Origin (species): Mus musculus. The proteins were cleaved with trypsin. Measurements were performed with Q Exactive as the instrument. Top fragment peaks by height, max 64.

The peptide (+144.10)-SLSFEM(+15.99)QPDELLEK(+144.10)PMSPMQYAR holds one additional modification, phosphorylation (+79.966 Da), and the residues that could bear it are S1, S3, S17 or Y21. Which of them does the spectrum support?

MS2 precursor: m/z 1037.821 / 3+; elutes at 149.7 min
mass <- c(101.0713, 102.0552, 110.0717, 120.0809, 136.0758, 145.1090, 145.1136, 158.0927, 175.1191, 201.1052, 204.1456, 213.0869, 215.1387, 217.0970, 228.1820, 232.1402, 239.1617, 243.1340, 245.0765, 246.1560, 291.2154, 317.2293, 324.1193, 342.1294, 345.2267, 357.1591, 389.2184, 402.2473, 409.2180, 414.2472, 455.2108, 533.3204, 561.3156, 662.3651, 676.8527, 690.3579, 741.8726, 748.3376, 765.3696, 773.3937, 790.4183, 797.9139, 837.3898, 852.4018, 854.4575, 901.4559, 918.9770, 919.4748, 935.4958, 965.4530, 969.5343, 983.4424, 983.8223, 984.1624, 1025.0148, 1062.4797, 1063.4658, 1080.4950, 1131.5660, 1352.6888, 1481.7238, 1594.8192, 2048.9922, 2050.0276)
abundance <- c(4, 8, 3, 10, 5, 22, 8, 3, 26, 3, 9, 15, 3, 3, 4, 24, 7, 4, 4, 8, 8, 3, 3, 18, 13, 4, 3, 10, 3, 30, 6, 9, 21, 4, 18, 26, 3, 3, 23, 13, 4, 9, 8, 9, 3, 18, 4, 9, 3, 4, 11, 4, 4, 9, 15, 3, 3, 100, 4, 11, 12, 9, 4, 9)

The answer is S3, corresponding to (+144.10)-SLS(+79.97)FEM(+15.99)QPDELLEK(+144.10)PMSPMQYAR. Fits S3, not S1: b1 at 232.1402 and b2 at 345.2267. Checked against y10++ at 676.8527, y10 at 1352.6888 and y11 at 1481.7238: S3 fits, no fit for S17. Compatible with y10++ at 676.8527, y6 at 765.3696 and y11 at 1481.7238: S3. Not compatible: Y21.

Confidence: 0.99
Fragment annotation: 101.0713 (Q immonium), 102.0552 (E immonium), 120.0809 (F immonium), 136.0758 (Y immonium), 145.1090 (cleaved tag), 158.0927 (y1-NH3), 175.1191 (y1), 204.1456 (a1), 213.0869 (internal PD), 215.1387 (internal EL-CO), 232.1402 (b1), 243.1340 (internal EL), 245.0765 (internal DE), 246.1560 (y2), 317.2293 (a2), 324.1193 (internal PDE-H2O), 342.1294 (internal PDE), 345.2267 (b2), 357.1591 (internal PMQ), 402.2473 (internal EK(+144.10)), 409.2180 (y3), 414.2472 (b3-H3PO4), 455.2108 (internal PDEL), 561.3156 (b4-H3PO4), 676.8527 (y10++), 690.3579 (b5-H3PO4), 748.3376 (y6-NH3), 765.3696 (y6), 797.9139 (y12++), 837.3898 (b6-H3PO4), 852.4018 (y7), 854.4575 (y13++), 918.9770 (y14++), 919.4748 (y14++ 13C), 965.4530 (b7-H3PO4), 983.4424 (y8), 1025.0148 (y16++), 1062.4797 (y9-H2O), 1063.4658 (y9-NH3), 1080.4950 (y9), 1352.6888 (y10), 1481.7238 (y11), 1594.8192 (y12)